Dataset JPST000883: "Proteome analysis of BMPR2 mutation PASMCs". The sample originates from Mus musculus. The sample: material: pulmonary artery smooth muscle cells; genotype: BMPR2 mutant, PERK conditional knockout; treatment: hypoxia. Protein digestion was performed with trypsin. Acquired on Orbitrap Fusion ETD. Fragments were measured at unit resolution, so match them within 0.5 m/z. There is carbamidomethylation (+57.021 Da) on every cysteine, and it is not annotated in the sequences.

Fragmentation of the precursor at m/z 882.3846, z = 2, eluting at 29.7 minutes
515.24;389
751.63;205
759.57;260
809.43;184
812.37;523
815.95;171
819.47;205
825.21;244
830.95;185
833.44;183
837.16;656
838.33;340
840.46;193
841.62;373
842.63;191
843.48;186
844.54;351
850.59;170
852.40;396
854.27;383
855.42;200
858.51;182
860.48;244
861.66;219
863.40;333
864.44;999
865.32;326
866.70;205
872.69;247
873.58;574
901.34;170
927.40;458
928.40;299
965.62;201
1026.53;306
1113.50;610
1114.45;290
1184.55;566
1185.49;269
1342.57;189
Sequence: CTCSAASVDCHGLGLR (99%)
PTMs: only the fixed ones
Formula: C68H114N24O25S3
Error: -0.1 ppm
Share of listed intensity explained: 43%
Bonds covered: 7 of 15
Protein match: Slit homolog 3 protein (Slit3, Q9WVB4)
Protein positions: 38-53
Taxon: Mus musculus
Neutral mass: 1762.755 Da
What each peak is: y5+ = 515.24 | y7+ = 812.37 | b8+ = 837.16 | b8+ 13C = 838.33 | p-H2O++ = 873.58 | y8+ = 927.40 | y8+ 13C = 928.40 | y9+ = 1026.53 | y10+ = 1113.50 | y10+ 13C = 1114.45 | y11+ = 1184.55 | y11+ 13C = 1185.49 | y13+ = 1342.57